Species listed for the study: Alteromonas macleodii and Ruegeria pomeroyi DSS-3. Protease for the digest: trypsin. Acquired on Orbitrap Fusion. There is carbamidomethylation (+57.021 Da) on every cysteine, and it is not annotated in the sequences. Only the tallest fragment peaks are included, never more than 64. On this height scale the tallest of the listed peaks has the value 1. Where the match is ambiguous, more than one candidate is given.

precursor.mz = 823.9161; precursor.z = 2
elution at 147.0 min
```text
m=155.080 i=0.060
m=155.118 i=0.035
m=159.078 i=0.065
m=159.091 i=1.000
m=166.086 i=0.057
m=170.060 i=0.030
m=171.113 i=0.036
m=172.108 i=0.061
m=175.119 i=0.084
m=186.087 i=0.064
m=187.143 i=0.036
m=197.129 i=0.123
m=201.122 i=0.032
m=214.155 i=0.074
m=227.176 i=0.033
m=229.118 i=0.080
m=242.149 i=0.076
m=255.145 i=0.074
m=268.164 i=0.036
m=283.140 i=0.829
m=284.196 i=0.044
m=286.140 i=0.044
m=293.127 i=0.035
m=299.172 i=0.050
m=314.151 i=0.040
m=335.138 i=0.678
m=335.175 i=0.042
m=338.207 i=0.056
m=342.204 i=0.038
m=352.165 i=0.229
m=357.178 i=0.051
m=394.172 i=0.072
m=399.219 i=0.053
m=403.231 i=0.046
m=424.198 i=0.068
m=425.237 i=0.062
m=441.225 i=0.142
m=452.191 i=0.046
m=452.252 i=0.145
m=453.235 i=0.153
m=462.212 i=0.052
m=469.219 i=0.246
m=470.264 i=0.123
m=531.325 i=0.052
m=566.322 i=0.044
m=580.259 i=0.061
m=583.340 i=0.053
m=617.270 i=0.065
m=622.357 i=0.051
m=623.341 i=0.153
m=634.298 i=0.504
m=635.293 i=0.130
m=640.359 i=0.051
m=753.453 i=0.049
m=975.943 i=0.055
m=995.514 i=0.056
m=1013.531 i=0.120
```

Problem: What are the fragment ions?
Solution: y1 166.086, y2 352.165, y5 634.298, b2 242.149, b4 470.264, b5 583.340, b6 640.359, b7 753.453, b9 1013.531, y3-H2O 462.212, y5-NH3 617.270, b3-NH3 338.207, b4-H2O 452.252, b4-NH3 453.235, b5-NH3 566.322, b6-H2O 622.357, b6-NH3 623.341, b9-H2O 995.514, a2 214.155, PG internal 155.080, LG internal 171.113, GQ internal 186.087, LD-CO internal 201.122, LL internal 227.176, LD internal 229.118, PGQ internal 283.140, LGL internal 284.196, DLG internal 286.140, LLD internal 342.204, LDLG internal 399.219, PGQW internal 469.219, imm W 159.091

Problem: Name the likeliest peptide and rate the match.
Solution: {"QLLDLGLMEPGQWF": "99%"}

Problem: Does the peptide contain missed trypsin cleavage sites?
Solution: No missed sites.

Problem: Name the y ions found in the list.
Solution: y1, y2 and y5.

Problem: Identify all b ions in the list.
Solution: b2, b4, b5, b6, b7 and b9.